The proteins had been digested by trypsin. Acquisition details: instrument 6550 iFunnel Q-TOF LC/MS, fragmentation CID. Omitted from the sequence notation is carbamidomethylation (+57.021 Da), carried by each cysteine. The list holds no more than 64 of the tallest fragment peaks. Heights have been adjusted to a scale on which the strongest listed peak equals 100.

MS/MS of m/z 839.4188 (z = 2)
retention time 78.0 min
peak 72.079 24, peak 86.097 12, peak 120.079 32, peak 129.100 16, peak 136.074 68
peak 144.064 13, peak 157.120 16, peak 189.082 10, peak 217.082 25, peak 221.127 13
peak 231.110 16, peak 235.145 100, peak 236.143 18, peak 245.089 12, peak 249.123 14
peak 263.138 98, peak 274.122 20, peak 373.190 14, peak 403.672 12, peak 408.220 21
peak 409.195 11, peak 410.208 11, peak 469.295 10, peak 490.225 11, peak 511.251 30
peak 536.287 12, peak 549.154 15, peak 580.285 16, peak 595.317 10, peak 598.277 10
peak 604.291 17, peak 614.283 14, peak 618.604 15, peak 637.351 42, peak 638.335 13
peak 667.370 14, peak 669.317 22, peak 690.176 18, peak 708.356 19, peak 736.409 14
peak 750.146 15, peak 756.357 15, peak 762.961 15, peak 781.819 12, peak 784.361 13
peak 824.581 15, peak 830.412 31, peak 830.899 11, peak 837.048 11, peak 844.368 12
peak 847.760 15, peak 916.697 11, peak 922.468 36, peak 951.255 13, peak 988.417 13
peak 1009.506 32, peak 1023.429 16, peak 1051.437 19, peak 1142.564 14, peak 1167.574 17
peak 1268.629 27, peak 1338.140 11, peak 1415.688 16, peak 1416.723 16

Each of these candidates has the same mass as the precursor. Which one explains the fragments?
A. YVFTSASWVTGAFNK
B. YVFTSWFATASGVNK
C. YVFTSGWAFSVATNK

A, i.e. YVFTSASWVTGAFNK.

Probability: 0.99
Fragment annotation: {"V immonium": 72.079, "F immonium": 120.079, "y1-H2O": 129.100, "Y immonium": 136.074, "int FT-CO": 221.127, "int FT-H2O": 231.110, "a2": 235.145, "int FT": 249.123, "b2": 263.138, "y3": 408.220, "b3": 410.208, "b4": 511.251, "y5": 536.287, "b5-H2O": 580.285, "b5": 598.277, "b6": 669.317, "y13++": 708.356, "y7": 736.409, "b7": 756.357, "prec-H2O++": 830.412, "prec-NH3++": 830.899, "y8": 922.468, "y9": 1009.506, "b10": 1142.564, "y11": 1167.574, "y12": 1268.629, "y13": 1415.688}